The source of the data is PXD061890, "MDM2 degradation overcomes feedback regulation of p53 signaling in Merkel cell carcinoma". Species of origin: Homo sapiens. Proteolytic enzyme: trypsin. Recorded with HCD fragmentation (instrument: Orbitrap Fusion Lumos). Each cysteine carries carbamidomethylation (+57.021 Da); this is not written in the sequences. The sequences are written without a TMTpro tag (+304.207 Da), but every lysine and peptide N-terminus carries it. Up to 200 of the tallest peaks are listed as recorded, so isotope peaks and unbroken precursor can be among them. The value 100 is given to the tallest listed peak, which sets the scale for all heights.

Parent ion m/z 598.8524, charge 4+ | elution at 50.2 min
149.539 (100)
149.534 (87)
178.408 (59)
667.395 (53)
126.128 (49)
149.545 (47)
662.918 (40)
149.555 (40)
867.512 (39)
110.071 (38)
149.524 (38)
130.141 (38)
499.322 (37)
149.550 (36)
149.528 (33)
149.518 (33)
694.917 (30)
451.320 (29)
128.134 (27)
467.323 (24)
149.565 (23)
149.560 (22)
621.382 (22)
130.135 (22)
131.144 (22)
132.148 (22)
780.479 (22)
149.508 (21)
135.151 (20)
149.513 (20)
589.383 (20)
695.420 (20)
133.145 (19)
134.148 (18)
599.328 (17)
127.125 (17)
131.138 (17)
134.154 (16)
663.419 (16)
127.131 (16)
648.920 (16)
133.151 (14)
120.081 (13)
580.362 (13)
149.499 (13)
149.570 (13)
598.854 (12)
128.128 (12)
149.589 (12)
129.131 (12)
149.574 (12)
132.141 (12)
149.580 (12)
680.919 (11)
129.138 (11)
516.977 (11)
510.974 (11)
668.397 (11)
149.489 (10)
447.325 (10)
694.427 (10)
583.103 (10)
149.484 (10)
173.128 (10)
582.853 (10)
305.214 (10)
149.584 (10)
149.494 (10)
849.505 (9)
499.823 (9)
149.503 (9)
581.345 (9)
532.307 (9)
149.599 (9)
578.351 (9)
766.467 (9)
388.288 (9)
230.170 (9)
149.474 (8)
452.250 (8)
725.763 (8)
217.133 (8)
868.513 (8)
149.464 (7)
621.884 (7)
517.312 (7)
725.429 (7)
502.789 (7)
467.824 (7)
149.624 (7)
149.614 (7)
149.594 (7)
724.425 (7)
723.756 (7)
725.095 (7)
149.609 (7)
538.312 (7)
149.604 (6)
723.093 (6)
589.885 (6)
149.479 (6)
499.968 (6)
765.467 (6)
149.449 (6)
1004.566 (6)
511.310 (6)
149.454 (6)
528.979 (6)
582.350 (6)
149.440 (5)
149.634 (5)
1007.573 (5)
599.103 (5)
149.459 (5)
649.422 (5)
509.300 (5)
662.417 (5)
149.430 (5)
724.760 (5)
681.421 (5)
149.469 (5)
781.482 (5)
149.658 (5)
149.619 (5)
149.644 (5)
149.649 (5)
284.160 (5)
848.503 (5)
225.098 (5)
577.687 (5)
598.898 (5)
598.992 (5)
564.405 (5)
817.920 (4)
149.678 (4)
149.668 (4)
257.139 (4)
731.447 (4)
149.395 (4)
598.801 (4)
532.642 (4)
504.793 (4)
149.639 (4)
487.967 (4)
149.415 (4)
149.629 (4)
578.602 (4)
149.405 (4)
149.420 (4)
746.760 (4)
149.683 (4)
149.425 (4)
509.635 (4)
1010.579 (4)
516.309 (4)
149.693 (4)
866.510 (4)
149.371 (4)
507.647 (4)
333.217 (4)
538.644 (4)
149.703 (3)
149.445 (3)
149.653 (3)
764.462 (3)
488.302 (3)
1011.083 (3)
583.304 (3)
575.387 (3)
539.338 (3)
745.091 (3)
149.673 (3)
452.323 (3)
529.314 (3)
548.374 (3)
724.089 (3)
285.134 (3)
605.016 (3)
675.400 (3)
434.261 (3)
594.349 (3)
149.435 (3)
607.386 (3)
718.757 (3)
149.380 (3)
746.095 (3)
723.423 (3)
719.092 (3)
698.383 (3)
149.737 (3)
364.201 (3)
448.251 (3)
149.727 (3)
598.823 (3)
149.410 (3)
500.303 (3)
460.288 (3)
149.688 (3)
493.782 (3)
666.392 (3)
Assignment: M[Oxidation]IKPFFHSLSEK 0.99
Calculated mass: 2391.3806 Da; Mass error: -0.0 ppm; Intensity explained: 37%; Backbone bonds with an ion: 9 of 11; Protein's organism: Homo sapiens; Order not shown by the fragments: I2-K3, P4-F5
Ion assignments: [(667.395, "y3"), (126.128, "reporter ion"), (867.512, "y5"), (110.071, "imm. H"), (130.141, "reporter ion"), (499.322, "b3^2"), (694.917, "b6^2"), (451.320, "y1"), (128.134, "reporter ion"), (621.382, "b5^2"), (130.135, "reporter ion"), (131.144, "reporter ion"), (132.148, "reporter ion"), (780.479, "y4"), (135.151, "reporter ion"), (695.420, "b6^2 isotope"), (133.145, "reporter ion"), (134.148, "reporter ion"), (127.125, "reporter ion"), (131.138, "reporter ion"), (134.154, "reporter ion"), (127.131, "reporter ion"), (133.151, "reporter ion"), (120.081, "imm. F"), (580.362, "y2"), (598.854, "p^4"), (128.128, "reporter ion"), (129.131, "reporter ion"), (132.141, "reporter ion"), (129.138, "reporter ion"), (668.397, "y3 isotope"), (583.103, "p-CH4SO^4 isotope"), (582.853, "p-CH4SO^4"), (305.214, "tag ion"), (849.505, "y5-H2O"), (499.823, "b3^2 isotope"), (452.250, "b1"), (868.513, "y5 isotope"), (621.884, "b5^2 isotope"), (502.789, "y6^2"), (538.312, "b8^3"), (1004.566, "y6"), (599.103, "p^4 isotope"), (509.300, "b7^3"), (781.482, "y4 isotope"), (509.635, "b7^3 isotope"), (538.644, "b8^3 isotope"), (539.338, "b4-NH3^2"), (452.323, "y1 isotope"), (605.016, "b10^3"), (434.261, "y5^2"), (594.349, "p-H2O^4"), (698.383, "y9^2"), (493.782, "y6-H2O^2")]